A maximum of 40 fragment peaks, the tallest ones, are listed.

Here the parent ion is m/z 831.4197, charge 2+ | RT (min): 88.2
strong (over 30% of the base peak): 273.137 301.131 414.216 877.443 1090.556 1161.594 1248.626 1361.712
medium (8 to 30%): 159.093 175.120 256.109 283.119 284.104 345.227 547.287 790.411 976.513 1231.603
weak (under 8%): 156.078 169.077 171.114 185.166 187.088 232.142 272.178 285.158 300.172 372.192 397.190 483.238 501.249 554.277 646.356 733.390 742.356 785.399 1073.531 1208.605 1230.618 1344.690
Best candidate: NWLSANVSGSVSDAVR
Estimated confidence: 0.99
PTMs: none
Chemical formula: C70H112N22O25
Monoisotopic mass: 1660.8169 Da
Explained intensity: 94%
Bonds covered: 12 of 15
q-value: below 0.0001
Precursor neutral mass: 1660.825 Da
Residues whose order the peaks leave open: N1-W2, S12-D13, A14-V15
Fragment assignments:
175.120: y1
345.227: y3
547.287: y5
646.356: y6
733.390: y7
790.411: y8
877.443: y9
976.513: y10
1090.556: y11
1161.594: y12
1248.626: y13
1361.712: y14
301.131: b2
414.216: b3
501.249: b4
785.399: b7
1073.531: y11-17
1230.618: y13-18
1231.603: y13-17
1344.690: y14-17
283.119: b2-18
284.104: b2-17
397.190: b3-17
483.238: b4-18
554.277: b5-18
273.137: a2
171.114: int(AV)
272.178: int(WL-28)
285.158: int(ANV)
300.172: int(WL)
372.192: int(SANV)
159.093: immonium W

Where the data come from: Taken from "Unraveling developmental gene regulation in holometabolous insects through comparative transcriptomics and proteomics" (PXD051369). Biological source: Bombyx mori. Sample details: material: whole animal; time: egg, freshly laid (white); stage: egg. The protein sample was treated with trypsin for digestion. Instrument used: Orbitrap Exploris 480. Fragmentation used: HCD.